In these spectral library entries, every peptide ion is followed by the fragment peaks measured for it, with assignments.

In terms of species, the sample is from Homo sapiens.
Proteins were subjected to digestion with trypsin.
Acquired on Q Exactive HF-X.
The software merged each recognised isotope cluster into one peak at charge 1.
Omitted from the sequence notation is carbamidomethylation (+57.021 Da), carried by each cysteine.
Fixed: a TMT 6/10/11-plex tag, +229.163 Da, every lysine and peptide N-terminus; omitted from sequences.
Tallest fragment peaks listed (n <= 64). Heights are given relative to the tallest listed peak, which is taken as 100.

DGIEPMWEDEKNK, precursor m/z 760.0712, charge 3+
101.07 = 4
110.07 = 8
159.09 = 11 "imm. W"
173.15 = 8
175.12 = 6
176.16 = 4
188.16 = 4
213.12 = 8
216.10 = 4
226.12 = 5
230.17 = 78 "tag ion"
240.10 = 4
272.17 = 6
273.21 = 4
317.08 = 6
329.24 = 4
345.20 = 21 "b1"
376.28 = 31 "y1"
402.22 = 8 "b2"
420.22 = 4
424.29 = 8 "y3^2"
444.27 = 4
475.34 = 9
487.31 = 15 "a3"
490.32 = 7 "y2"
515.30 = 18 "b3"
560.29 = 4
603.40 = 6
613.39 = 21
616.35 = 10 "a4"
631.36 = 5
644.35 = 42 "b4"
659.36 = 8
659.41 = 19
716.38 = 4 "int(DEKN)"
732.41 = 6
732.46 = 15
742.40 = 4
743.47 = 22
819.49 = 5
821.50 = 5
844.44 = 4 "a6"
860.42 = 14
872.44 = 12 "b6"
976.62 = 39 "y4"
1086.57 = 3
1091.65 = 15 "y5"
1302.59 = 12 "b9"
1363.72 = 4
1406.77 = 12 "y7"
1420.77 = 7
1422.83 = 11
1478.74 = 20
1535.75 = 8
1634.86 = 44 "y9"
1763.90 = 6 "y10"
1902.92 = 5 "b12"
1920.94 = 5
1934.01 = 8 "y12"
1967.96 = 4
2049.04 = 7
2103.05 = 13
2106.06 = 10
2121.07 = 100
Estimated probability: 99%

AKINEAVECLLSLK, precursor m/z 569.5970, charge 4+
102.05 = 5 "imm. E"
110.07 = 6
112.08 = 2
116.02 = 1
120.08 = 9
133.04 = 14 "imm. C(cam)"
136.08 = 3
147.08 = 2
173.09 = 2
173.13 = 9 "int(LS-CO)"
175.12 = 2
181.06 = 2
183.11 = 2 "int(LS-H2O)"
199.07 = 2
201.12 = 4 "int(LS)"
229.12 = 2 "int(VE)"
230.17 = 15 "tag ion"
246.13 = 3
248.18 = 4
261.16 = 2
290.08 = 2 "int(EC)"
298.14 = 2
316.69 = 2
324.16 = 2
325.15 = 2
372.23 = 2
376.28 = 52 "y1"
433.30 = 4
474.29 = 2
489.36 = 25 "y2"
527.82 = 2
534.83 = 2 "b6-NH3^2"
558.38 = 2 "y3-H2O"
561.34 = 3
576.39 = 66 "y3"
587.38 = 2
658.40 = 3
671.47 = 2 "y4-H2O"
689.48 = 16 "y4"
702.41 = 14
728.90 = 2 "b9-NH3^2"
802.56 = 2 "y5"
885.59 = 8 "b4"
986.64 = 6 "a5"
1014.63 = 52 "b5"
1027.67 = 6
1057.68 = 9 "a6"
1085.67 = 100 "b6"
1126.74 = 11
1138.60 = 6
1156.75 = 11 "a7"
1184.74 = 76 "b7"
1274.82 = 9
1285.79 = 8 "a8"
1313.78 = 93 "b8"
1330.81 = 6
1372.88 = 3
1382.81 = 56
1445.82 = 34 "a9"
1473.81 = 44 "b9"
1495.89 = 4
1558.90 = 2 "a10"
1586.90 = 4 "b10"
2277.37 = 3
Estimated probability: 99%

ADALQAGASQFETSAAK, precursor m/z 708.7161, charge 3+
101.07 = 35 "imm. Q"
110.07 = 22
120.08 = 33 "imm. F"
136.08 = 100
159.09 = 10
181.10 = 12
198.09 = 10 "int(GAS-H2O)"
216.10 = 24 "int(GAS)"
230.08 = 8
230.17 = 87 "tag ion"
240.10 = 9
257.12 = 11 "int(QAG)"
258.11 = 13
277.12 = 10
292.13 = 22
299.10 = 7
329.24 = 10
358.23 = 20
376.28 = 82 "y1"
416.23 = 15 "b2"
447.31 = 58 "y2"
459.28 = 43 "a3"
487.27 = 34 "b3"
518.35 = 35 "y3"
544.37 = 12
572.36 = 48 "a4"
600.35 = 60 "b4"
605.38 = 35 "y4"
617.38 = 8
687.39 = 59
699.42 = 23
706.43 = 33 "y5"
728.41 = 90 "b5"
733.53 = 8
799.45 = 55 "b6"
801.43 = 36
817.46 = 8 "y6-H2O"
820.56 = 31
835.47 = 19 "y6"
856.47 = 65 "b7"
870.45 = 32
888.46 = 30
927.51 = 22 "b8"
933.65 = 64
982.54 = 16 "y7"
996.53 = 9 "b9-H2O"
1014.54 = 8 "b9"
1040.62 = 8
1048.68 = 32
1056.52 = 19
1073.54 = 52
1110.66 = 12
1144.58 = 13
1195.75 = 48
1240.70 = 11
1260.77 = 11
1267.78 = 55
1350.73 = 8
1395.82 = 30
1416.89 = 55
1506.86 = 27
1524.89 = 23
1687.95 = 20
1816.01 = 13
Estimated probability: 99%

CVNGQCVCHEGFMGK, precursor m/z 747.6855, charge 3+
110.07 = 87 "imm. H"
112.05 = 5
133.04 = 32 "imm. C(cam)"
136.06 = 9
152.06 = 10
159.09 = 5
173.15 = 5
230.17 = 52 "tag ion"
260.11 = 5 "int(CV)"
267.11 = 11 "int(HE)"
270.10 = 9 "int(CH-CO)"
298.10 = 13 "int(CH)"
330.67 = 9
344.21 = 10
362.21 = 5 "a1"
376.27 = 16 "y1"
385.69 = 6
390.20 = 18 "b1"
394.70 = 8
405.06 = 5
420.70 = 5
427.14 = 5 "int(CHE)"
433.30 = 46 "y2"
461.27 = 5 "a2"
475.25 = 9
489.27 = 20 "b2"
529.32 = 7
536.32 = 5
550.32 = 8
564.34 = 38 "y3"
586.34 = 7
588.35 = 8
598.28 = 5
603.31 = 20 "b3"
606.29 = 22
649.34 = 6
657.37 = 15
660.33 = 14 "b4"
677.33 = 50
711.41 = 19 "y4"
720.38 = 90
760.40 = 8 "a5"
768.43 = 100 "y5"
771.37 = 11 "b5-NH3"
788.39 = 36 "b5"
825.87 = 5
839.86 = 6
857.41 = 32
879.46 = 10 "y6-H2O"
897.47 = 54 "y6"
920.43 = 12 "a6"
948.42 = 64 "b6"
1019.49 = 7 "a7"
1034.53 = 30 "y7"
1043.97 = 6
1047.49 = 39 "b7"
1116.51 = 8
1179.53 = 10 "a8"
1194.56 = 8 "y8"
1207.52 = 38 "b8"
1316.59 = 10
1473.62 = 11 "b10"
1530.64 = 18 "b11"
2083.91 = 9
Estimated probability: 99%

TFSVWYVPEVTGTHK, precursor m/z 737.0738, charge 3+
110.07 = 15 "imm. H"
119.05 = 4
136.08 = 92 "imm. Y"
159.09 = 58 "imm. W"
187.09 = 11
199.11 = 16 "int(PE-CO)"
201.12 = 3 "int(VT)"
227.10 = 47 "int(PE)"
230.17 = 30 "tag ion"
235.14 = 3
298.18 = 3
322.15 = 4 "int(WY-CO)"
326.17 = 18 "int(VPE)"
331.22 = 8 "b1"
350.15 = 3 "int(WY)"
357.21 = 3
376.28 = 46 "y1"
409.21 = 3
427.22 = 3 "int(PEVT)"
478.29 = 8 "b2"
513.33 = 56 "y2"
537.32 = 3 "a3"
547.31 = 5 "b3-H2O"
565.32 = 34 "b3"
567.28 = 2
574.38 = 2
592.34 = 2
596.37 = 2 "y3-H2O"
614.38 = 17 "y3"
636.39 = 16 "a4"
646.38 = 13 "b4-H2O"
653.39 = 4 "y4-H2O"
664.39 = 95 "b4"
671.40 = 31 "y4"
694.35 = 2
721.41 = 6
722.35 = 2
733.41 = 6
740.36 = 3
753.47 = 3
754.44 = 9 "y5-H2O"
768.48 = 4
772.45 = 47 "y5"
806.48 = 5
822.47 = 15 "a5"
850.47 = 100 "b5"
853.51 = 4 "y6-H2O"
856.48 = 2
871.52 = 22 "y6"
884.47 = 7
890.53 = 8
942.50 = 3
982.55 = 4 "y7-H2O"
985.53 = 11 "a6"
1000.56 = 9 "y7"
1013.53 = 54 "b6"
1053.59 = 6
1061.59 = 6
1079.60 = 11 "y8-H2O"
1084.60 = 2 "a7"
1097.61 = 64 "y8"
1112.60 = 15 "b7"
1196.68 = 3 "y9"
2146.31 = 2
Estimated probability: 99%